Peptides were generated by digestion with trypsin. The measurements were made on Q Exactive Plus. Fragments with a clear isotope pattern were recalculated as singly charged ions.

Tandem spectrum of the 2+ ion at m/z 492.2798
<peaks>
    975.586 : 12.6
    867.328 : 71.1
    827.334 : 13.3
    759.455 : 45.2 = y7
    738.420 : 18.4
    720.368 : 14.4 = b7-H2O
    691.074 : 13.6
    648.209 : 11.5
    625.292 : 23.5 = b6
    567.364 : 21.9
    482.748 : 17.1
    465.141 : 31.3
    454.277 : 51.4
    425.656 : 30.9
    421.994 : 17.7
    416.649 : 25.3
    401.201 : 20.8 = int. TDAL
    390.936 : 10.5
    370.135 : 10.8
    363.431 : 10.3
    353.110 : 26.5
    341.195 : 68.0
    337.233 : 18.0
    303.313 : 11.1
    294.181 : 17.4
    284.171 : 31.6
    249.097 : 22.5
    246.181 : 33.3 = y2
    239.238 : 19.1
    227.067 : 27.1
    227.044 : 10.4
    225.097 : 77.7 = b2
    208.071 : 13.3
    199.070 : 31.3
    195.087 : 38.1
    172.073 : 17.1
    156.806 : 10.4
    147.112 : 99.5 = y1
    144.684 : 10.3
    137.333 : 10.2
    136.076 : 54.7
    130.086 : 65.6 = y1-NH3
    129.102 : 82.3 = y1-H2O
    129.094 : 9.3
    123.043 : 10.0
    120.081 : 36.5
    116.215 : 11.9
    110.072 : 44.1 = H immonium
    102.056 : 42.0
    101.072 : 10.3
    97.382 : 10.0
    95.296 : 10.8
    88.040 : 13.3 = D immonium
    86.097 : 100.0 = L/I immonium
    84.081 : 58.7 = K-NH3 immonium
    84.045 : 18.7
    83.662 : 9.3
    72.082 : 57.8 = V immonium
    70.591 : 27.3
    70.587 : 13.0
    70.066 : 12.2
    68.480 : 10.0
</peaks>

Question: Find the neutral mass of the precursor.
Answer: With 1.00728 as the proton mass, (m/z − 1.00728) × 2 = 982.545 Da.

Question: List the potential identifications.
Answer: SHTDALIVK
Match probability: 99%

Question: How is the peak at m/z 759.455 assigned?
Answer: At m/z 759.455 the ion is y7, which denotes the last 7 residues (TDALIVK), charge 1+.

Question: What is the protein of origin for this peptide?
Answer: Cytochrome c-type biogenesis protein CcsB (SAMN05444388_11031, A0A1M5SLW5), residues 302 to 310 (not unique: other genes encoding it, 1).